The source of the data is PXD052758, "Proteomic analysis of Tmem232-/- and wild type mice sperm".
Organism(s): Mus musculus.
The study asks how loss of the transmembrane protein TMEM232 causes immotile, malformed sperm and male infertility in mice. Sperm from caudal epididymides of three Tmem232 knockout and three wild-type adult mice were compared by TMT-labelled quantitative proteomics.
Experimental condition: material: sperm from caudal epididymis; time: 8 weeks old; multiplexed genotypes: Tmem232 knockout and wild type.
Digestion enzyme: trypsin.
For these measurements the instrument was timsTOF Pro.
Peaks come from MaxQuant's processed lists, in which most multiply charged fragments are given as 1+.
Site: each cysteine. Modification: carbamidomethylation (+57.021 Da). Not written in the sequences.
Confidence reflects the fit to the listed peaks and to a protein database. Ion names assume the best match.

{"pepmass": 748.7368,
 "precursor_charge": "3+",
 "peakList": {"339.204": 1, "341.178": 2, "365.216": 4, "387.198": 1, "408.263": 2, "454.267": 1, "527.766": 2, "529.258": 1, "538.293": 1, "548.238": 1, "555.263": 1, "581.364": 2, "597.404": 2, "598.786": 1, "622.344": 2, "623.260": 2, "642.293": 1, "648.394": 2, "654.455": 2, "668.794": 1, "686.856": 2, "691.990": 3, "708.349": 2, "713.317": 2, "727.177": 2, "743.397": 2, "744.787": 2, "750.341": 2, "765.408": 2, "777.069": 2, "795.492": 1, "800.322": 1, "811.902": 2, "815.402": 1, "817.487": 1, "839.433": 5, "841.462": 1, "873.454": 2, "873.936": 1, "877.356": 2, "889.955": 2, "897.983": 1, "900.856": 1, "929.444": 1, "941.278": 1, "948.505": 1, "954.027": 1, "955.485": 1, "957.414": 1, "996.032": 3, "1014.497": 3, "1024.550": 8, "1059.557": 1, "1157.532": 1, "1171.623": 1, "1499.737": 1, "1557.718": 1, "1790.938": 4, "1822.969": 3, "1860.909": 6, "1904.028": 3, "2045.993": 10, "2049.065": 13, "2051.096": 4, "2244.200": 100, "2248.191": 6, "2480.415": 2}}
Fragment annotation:
m/z 341.18: b4
m/z 365.22: y3
m/z 454.27: b5
m/z 538.29: y9++
m/z 839.43: y14++
m/z 996.03: y17++
m/z 1024.55: y18++
m/z 1790.94: y15
m/z 1904.03: y16
m/z 2244.20: prec
Possible identities:
1) PVGSIICITVEKPQDIEAFK (prob. 90%)
Mods: only the fixed ones; Precursor error: +0.6 ppm; Cleavages seen: 7 of 19; Species: Mus musculus; Measured neutral mass: 2243.189 Da; Order not fixed by the main ion series: P1-V2, C7-E11, K12-E17, A18-K20